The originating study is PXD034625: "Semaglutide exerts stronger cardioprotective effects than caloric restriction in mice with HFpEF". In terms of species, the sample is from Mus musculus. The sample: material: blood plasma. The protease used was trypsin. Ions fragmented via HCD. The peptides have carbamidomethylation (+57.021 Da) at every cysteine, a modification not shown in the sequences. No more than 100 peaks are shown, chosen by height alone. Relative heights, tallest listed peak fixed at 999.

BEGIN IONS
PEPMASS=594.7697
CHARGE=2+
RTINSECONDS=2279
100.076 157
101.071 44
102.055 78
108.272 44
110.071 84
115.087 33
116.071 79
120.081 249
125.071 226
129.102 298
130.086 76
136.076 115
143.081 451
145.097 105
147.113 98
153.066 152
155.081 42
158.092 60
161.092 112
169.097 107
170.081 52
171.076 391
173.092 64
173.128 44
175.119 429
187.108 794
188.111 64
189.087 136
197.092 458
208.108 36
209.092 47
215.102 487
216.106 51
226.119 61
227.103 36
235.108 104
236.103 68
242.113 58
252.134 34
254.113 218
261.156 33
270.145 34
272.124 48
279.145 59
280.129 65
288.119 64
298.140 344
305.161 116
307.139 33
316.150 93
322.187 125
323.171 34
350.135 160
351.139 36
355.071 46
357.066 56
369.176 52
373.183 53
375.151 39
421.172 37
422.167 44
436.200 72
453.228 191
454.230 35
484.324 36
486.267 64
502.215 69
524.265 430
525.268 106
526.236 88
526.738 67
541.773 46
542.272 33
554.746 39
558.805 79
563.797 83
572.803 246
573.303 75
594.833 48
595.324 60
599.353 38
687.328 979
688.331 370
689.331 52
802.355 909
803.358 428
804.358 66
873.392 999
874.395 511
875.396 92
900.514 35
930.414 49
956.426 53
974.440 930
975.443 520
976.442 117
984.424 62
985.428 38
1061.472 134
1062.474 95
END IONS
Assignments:
mz,ion
175.119,y1 +R
322.187,y2 +F
453.228,y3 +M
524.265,y4 +A
687.328,y5 +Y
802.355,y6 +D
873.392,y7 +A
974.440,y8 +T
1061.472,y9 +S
215.102,b2 +(+26.02)-TS
316.150,b3 +T
502.215,b5 +AD
158.092,y1-NH3
305.161,y2-NH3
436.200,y3-NH3
956.426,y8-H2O
197.092,b2-H2O
298.140,b3-H2O
369.176,b4-H2O
100.076,a1
187.108,a2
145.097,internal-TA-CO
155.081,internal-TA-H2O
161.092,internal-ST-CO
171.076,internal-ST-H2O
173.092,internal-TA
189.087,internal-ST
235.108,internal-YA
288.119,internal-TAD
350.135,internal-ADY
375.151,internal-STAD
421.172,internal-ADYA
120.081,F immonium
136.076,Y immonium
188.111,a2 M+1
216.106,b2 M+1
351.139,internal-ADY M+1
454.230,y3 M+1
525.268,y4 M+1
688.331,y5 M+1
689.331,y5 M+2
803.358,y6 M+1
804.358,y6 M+2
874.395,y7 M+1
875.396,y7 M+2
975.443,y8 M+1
976.442,y8 M+2
1062.474,y9 M+1
Putative peptide: (+26.02)-TSTADYAMFR
Conf.: 85%
Next best: none close
PTMs: an acetaldehyde adduct on the N-terminus
Theoretical neutral mass: 1187.5281 Da
Mass error: -2.7 ppm
Intensity explained: 75%
Bonds covered: 9 of 9
Source protein: Fibrinogen gamma chain (Fgg, Q8VCM7)
Position in protein: 282-291
Protein's organism: Mus musculus
Precursor neutral mass: 1187.525 Da
Order not shown by the fragments: none